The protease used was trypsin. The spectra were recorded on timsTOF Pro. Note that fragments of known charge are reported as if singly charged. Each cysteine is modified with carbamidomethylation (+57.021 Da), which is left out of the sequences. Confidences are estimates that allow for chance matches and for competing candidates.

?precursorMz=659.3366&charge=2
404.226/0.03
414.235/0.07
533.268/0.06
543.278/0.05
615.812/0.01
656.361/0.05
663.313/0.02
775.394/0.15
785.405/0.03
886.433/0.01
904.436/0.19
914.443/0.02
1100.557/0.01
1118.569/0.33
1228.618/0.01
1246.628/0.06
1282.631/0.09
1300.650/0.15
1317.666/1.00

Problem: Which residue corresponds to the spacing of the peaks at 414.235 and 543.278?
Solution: The residue mass of glutamate (E) is 129.043, which matches the gap of 129.043.

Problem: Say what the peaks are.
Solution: 404.226: y3; 414.235: b3; 533.268: y4; 543.278: b4; 656.361: b5; 775.394: y6; 785.405: b6; 886.433: y7-H2O; 904.436: y7; 914.443: b7; 1100.557: y8-H2O; 1118.569: y8; 1228.618: y9-H2O; 1246.628: y9; 1317.666: p

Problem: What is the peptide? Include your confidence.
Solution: AQK[+86.0368]ELEEQTR
Match probability: 90%